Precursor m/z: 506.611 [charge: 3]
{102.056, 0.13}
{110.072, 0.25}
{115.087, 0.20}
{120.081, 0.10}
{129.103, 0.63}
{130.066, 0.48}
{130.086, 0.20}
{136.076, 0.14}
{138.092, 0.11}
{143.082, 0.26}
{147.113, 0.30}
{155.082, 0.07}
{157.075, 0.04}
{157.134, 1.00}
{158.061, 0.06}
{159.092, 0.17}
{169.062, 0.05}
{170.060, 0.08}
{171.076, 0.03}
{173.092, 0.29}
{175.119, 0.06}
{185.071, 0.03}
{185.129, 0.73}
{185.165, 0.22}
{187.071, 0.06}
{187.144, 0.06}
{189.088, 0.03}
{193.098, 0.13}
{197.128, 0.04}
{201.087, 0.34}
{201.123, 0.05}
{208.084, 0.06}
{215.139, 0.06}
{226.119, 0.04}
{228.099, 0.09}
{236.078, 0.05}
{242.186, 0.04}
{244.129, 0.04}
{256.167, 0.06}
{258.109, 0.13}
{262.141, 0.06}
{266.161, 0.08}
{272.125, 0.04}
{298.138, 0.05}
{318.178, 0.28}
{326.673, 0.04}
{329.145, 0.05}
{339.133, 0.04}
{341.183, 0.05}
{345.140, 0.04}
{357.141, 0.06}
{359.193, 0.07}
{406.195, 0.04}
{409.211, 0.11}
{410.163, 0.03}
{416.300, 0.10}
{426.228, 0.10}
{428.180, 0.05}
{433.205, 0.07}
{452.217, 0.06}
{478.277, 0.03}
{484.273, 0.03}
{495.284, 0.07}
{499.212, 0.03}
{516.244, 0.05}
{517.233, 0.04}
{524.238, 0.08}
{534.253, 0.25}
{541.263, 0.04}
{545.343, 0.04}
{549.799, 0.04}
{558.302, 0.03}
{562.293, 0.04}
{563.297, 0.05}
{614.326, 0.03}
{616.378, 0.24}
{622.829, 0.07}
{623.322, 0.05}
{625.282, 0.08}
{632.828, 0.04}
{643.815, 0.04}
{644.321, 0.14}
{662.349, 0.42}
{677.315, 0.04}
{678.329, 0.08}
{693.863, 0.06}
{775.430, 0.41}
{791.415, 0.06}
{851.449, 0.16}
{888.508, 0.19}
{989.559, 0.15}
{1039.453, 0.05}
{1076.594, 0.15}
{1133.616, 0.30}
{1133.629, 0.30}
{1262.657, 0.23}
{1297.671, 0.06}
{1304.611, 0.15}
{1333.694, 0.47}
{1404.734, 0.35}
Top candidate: IAAEGSTLIKTDGNK
Confidence in the match: 0.99
Mods: none; Monoisotopic mass: 1516.8097 Da; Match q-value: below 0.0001; Organism: Bacillus subtilis; Observed mass: 1516.811 Da; Order not shown by the fragments: G13-N14
Labelled peaks:
- imm E, 102.06
- int AA-CO, 115.09
- y1-H2O, 129.10
- y1-NH3, 130.09
- int AA, 143.08
- y1, 147.11
- a2, 157.13
- int EG-H2O, 169.06
- int ST-H2O, 171.08
- int AE-CO, 173.09
- b2, 185.13
- int EG, 187.07
- int TL-CO, 187.14
- int ST, 189.09
- int TL-H2O, 197.13
- int AE, 201.09
- int TL, 215.14
- int IK, 242.19
- y2-NH3, 244.13
- b3, 256.17
- int AEG, 258.11
- int AAE, 272.13
- y3, 318.18
- int AAEG, 329.15
- int AEGS, 345.14
- int GSTL, 359.19
- y4, 433.21
- b10-NH3 2+, 484.27
- y9 2+, 495.28
- y5-H2O, 516.24
- y5, 534.25
- y11-H2O 2+, 558.30
- y12-H2O 2+, 622.83
- y12-NH3 2+, 623.32
- y6, 662.35
- y14-H2O 2+, 693.86
- y7, 775.43
- y8, 888.51
- y9, 989.56
- y10, 1076.59
- y11, 1133.62
- y12, 1262.66
- y13, 1333.69
- y14, 1404.73

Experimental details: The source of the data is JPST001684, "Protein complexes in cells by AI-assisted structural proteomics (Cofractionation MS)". The sample is from Bacillus subtilis subsp. subtilis str. 168. Recorded for this sample: strain: 168. The protease here was trypsin. Note that the instrument was Q Exactive.